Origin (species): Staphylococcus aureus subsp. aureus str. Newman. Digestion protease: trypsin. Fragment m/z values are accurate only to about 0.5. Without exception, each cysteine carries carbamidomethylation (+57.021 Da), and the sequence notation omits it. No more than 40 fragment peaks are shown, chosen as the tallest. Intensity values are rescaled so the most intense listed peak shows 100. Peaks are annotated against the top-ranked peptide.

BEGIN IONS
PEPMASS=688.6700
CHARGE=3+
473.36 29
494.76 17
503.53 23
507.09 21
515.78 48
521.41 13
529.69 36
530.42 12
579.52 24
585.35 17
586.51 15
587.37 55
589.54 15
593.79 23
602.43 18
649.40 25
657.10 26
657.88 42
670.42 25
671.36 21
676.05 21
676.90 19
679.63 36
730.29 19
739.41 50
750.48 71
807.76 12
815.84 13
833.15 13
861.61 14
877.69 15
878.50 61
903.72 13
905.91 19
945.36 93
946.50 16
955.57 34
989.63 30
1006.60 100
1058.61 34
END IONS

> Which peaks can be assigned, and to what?
530.42 = y4 | 587.37 = y5 +G | 750.48 = y6 +Y | 878.50 = y7 +Q | 1006.60 = y8 +Q | 945.36 = b8 | 473.36 = b8 2+ | 1058.61 = b9 +I | 529.69 = b9 2+ | 593.79 = b10 2+ +Q | 657.88 = b11 2+ +Q | 739.41 = b12 2+ +Y | 905.91 = b15 2+ +GFE | 955.57 = b16 2+ +V | 946.50 = b8 isotope

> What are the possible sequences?
#1 AMDR[Label:13C(6)15N(4)]FANEIQQYGFEVK[Label:13C(6)15N(2)], probability 99%

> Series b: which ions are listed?
b8, b9, b10, b11, b12, b15 and b16.

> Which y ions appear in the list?
y4, y5, y6, y7 and y8.

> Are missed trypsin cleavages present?
Count: 0.

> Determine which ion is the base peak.
The peak at m/z 1006.60 is the ion y8, which here means the last 8 residues (QQYGFEVK), charge 1+.